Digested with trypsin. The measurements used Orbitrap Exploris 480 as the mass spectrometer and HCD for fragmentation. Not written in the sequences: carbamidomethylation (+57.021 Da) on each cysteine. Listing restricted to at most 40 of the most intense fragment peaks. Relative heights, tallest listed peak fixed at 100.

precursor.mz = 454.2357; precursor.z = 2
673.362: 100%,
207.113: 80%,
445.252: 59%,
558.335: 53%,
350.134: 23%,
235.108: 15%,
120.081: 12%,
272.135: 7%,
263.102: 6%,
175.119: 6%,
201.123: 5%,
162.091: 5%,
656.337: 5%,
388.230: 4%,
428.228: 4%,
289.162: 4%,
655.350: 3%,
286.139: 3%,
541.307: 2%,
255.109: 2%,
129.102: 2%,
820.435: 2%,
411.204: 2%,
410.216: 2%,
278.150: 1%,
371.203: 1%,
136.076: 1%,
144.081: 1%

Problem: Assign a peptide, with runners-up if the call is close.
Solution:
#1 SFDIGVNR (0.99)

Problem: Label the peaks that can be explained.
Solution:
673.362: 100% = y6,
207.113: 80% = a2,
445.252: 59% = y4,
558.335: 53% = y5,
350.134: 23% = b3,
235.108: 15% = b2,
120.081: 12% = imm(F),
272.135: 7% = y2-17,
263.102: 6% = internal-FD,
175.119: 6% = y1,
201.123: 5% = n/a,
162.091: 5% = n/a,
656.337: 5% = y6-17,
388.230: 4% = y3,
428.228: 4% = y4-17,
289.162: 4% = y2,
655.350: 3% = y6-18,
286.139: 3% = internal-DIG,
541.307: 2% = y5-17,
255.109: 2% = n/a,
129.102: 2% = n/a,
820.435: 2% = y7,
411.204: 2% = n/a,
410.216: 2% = n/a,
278.150: 1% = n/a,
371.203: 1% = y3-17,
136.076: 1% = n/a,
144.081: 1% = n/a

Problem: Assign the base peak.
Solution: At m/z 673.362 the ion is y6, which denotes the last 6 residues (DIGVNR), charge 1+.

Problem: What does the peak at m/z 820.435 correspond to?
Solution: m/z 820.435: y7, the last 7 residues (FDIGVNR), charge 1+.